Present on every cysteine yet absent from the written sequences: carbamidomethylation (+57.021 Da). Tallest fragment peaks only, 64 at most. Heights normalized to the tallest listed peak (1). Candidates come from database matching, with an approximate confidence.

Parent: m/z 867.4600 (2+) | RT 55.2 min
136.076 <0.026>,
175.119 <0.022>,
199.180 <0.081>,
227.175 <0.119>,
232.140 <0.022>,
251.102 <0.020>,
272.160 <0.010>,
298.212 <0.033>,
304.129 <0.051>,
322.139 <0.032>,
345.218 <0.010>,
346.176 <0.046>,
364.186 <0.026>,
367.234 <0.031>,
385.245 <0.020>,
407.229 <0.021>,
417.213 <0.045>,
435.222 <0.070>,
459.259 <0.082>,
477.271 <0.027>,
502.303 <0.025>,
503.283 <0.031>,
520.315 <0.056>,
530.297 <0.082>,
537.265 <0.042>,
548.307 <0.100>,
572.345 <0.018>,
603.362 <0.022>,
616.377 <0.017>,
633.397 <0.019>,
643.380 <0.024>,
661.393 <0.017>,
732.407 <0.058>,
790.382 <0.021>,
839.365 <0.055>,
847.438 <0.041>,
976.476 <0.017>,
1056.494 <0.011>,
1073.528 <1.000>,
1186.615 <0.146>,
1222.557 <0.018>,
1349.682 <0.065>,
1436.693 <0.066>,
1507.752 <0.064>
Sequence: LLASYIPEDEALMLR
Confidence: confident, 99%
Mods: none; Share of listed intensity explained: 86%; Backbone bonds with an ion: 10 of 14; Species: Homo sapiens; Measured neutral mass: 1732.905 Da; Order taken from the database: A11-L14
Fragment assignments: imm(Y) 136.08, y1 175.12, a2 199.18, b2 227.18, internal SY 251.10, internal LAS 272.16, b3 298.21, internal ASY-H2O 304.13, internal ASY 322.14, internal SYI-H2O 346.18, internal SYI 364.19, b4-H2O 367.23, b4 385.25, internal LASY 435.22, a5 520.32, b5-H2O 530.30, y9++ 537.27, b5 548.31, y5 603.36, a6 633.40, b6-H2O 643.38, b6 661.39, y6 732.41, y7 847.44, y8 976.48, y9-NH3 1056.49, y9 1073.53, y10 1186.62, y11 1349.68, y12 1436.69, y13 1507.75

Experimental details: In terms of species, the sample is from Homo sapiens. Spectra were acquired by HCD fragmentation.